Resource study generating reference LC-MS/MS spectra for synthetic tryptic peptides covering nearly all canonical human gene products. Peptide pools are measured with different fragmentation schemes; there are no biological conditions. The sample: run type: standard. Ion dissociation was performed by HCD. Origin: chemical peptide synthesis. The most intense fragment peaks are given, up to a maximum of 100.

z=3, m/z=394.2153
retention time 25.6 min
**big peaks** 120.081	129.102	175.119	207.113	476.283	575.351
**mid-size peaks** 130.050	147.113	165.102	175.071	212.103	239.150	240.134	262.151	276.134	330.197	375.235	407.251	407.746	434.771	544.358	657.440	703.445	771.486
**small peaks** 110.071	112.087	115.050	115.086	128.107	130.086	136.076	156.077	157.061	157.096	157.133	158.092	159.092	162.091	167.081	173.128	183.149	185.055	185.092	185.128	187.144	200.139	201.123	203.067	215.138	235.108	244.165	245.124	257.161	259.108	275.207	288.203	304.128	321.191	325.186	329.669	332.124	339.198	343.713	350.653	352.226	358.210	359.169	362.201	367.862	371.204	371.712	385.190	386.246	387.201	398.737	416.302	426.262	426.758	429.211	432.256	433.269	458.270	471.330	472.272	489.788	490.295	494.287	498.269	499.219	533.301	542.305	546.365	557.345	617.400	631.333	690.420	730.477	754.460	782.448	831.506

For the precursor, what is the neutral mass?
Using (m/z − 1.00728) × 3, the mass is 1179.624 Da.

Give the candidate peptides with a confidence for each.
DSFQKVTLSR
How sure: high

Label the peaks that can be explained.
- y1, 175.119
- y2, 262.151
- y3, 375.235
- y4, 476.283
- y5, 575.351
- y6, 703.445
- y6²⁺, 352.226
- y7, 831.506
- y8²⁺, 489.788
- y9²⁺, 533.301
- b2, 203.067
- y1-NH3, 158.092
- y2-NH3, 245.124
- y3-NH3, 358.210
- y4-H2O, 458.270
- y5-H2O, 557.345
- y6-NH3²⁺, 343.713
- y7-H2O²⁺, 407.251
- y7-NH3²⁺, 407.746
- b2-H2O, 185.055
- b3-H2O, 332.124
- a2, 175.071
- internal VT-CO, 173.128
- internal TL-CO, 187.144
- internal VT, 201.123
- internal SF-CO, 207.113
- internal TL, 215.138
- internal SF, 235.108
- internal QK, 257.161
- internal FQ, 276.134
- Imm-R-NH3, 112.087
- Imm-F, 120.081
- y8²⁺ 13C, 490.295

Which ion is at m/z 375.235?
m/z 375.235 represents y3, namely the last 3 residues (LSR), charge 1+.

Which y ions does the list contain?
y1, y2, y3, y4, y5, y6, y7, y8 and y9.

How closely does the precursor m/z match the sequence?
Taking 394.2155 as the calculated m/z, the error equals -0.6 ppm.